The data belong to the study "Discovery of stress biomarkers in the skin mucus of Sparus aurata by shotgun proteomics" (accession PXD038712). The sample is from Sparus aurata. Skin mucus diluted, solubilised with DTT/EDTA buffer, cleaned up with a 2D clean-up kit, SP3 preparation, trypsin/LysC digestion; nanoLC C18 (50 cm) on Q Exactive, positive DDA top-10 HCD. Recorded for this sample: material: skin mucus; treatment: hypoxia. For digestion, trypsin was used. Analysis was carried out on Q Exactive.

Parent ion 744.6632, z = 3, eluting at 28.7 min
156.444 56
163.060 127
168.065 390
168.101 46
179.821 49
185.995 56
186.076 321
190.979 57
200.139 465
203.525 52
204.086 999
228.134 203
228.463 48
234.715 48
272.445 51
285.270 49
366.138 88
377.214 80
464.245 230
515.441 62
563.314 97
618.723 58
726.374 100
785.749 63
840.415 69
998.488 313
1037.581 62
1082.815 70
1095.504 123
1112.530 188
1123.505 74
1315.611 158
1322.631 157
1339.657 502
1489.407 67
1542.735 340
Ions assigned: y3 = 377.21, y4 = 464.25, y5 = 563.31, y6 = 726.37, y7 = 840.42, y9 = 998.49, y10 = 1112.53, b2 = 228.13, y10-NH3 = 1095.50, a2 = 200.14, oxonium HexNAc-2H2O = 168.07, oxonium HexNAc-H2O = 186.08, oxonium HexNAc = 204.09, oxonium HexHexNAc = 366.14, Y0 = 1339.66, Y1 = 1542.74
Interpretation: NIN(+892.32)GTNYVSTTR [0.90]
PTMs: an N-glycan of composition HexNAc2Hex3 on N3; Share of listed intensity explained: 76%; Bonds covered: 7 of 11; Protein's organism: Sparus aurata; Stretches of unproven order: N1-I2, G4-T5, T10-R12